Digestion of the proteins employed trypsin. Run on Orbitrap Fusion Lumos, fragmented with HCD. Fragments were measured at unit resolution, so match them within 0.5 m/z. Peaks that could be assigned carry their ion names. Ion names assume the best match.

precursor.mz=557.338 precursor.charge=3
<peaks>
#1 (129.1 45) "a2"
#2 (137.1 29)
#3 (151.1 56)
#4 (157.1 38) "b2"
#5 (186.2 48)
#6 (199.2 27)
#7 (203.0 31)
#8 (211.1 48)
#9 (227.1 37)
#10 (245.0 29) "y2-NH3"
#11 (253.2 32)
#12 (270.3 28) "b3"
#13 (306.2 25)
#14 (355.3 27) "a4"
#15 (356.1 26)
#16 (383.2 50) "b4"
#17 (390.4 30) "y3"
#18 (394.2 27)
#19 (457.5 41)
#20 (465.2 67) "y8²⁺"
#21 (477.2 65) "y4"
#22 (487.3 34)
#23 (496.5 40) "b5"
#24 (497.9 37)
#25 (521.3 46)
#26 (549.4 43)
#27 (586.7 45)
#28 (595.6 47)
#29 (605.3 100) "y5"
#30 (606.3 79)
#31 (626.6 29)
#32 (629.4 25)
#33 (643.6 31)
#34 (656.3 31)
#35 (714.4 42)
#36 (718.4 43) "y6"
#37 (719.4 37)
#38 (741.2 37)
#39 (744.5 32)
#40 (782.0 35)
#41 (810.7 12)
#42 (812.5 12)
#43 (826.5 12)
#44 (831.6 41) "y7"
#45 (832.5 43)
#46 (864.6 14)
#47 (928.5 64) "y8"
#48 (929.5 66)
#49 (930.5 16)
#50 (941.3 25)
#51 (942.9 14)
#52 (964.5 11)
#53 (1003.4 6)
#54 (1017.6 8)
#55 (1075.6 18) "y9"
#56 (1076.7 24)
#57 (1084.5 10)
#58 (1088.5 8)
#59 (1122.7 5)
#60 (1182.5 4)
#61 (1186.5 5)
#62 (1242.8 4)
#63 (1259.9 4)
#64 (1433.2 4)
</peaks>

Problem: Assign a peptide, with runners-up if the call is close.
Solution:
1) VGLLLVFPLIQSQSR - almost certain

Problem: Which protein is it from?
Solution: HECT domain E3 ubiquitin protein ligase 4 (Hectd4, E9Q2E4), residues 148 to 162.

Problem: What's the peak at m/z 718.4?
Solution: Ion: y6. m/z: 718.4. Corresponds to the last 6 residues (IQSQSR), charge 1+.